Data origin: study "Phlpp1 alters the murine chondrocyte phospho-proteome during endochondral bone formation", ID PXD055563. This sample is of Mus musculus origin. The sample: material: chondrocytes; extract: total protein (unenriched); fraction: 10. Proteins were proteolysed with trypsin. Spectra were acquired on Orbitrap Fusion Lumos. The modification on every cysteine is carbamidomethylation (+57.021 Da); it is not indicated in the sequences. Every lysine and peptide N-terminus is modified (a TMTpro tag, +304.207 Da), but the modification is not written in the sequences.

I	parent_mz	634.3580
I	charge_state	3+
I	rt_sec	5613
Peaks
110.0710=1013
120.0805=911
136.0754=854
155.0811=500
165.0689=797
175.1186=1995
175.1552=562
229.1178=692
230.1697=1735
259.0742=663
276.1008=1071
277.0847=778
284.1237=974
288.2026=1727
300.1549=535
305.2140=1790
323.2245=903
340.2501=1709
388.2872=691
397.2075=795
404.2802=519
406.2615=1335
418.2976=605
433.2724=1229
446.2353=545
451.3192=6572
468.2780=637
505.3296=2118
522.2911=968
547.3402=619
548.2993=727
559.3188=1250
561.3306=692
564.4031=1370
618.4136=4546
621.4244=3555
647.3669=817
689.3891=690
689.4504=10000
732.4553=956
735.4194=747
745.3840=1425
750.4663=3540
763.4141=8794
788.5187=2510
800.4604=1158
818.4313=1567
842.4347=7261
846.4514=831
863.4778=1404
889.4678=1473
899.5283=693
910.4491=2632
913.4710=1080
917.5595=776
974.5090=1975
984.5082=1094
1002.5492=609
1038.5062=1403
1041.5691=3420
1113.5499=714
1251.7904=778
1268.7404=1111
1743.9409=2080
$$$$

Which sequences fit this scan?
TVLAVEAAPGELVGDR
Est. probability: 99%

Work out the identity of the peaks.
175.1186 y1, 446.2353 y4, 559.3188 y5, 745.3840 y7, 842.4347 y8, 913.4710 y9, 984.5082 y10, 1113.5499 y11, 406.2615 b1, 505.3296 b2, 618.4136 b3, 689.4504 b4, 788.5187 b5, 917.5595 b6, 284.1237 int. PGE, 300.1549 int. AVE, 397.2075 int. PGEL, 305.2140 cleaved tag

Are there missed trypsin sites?
No, none.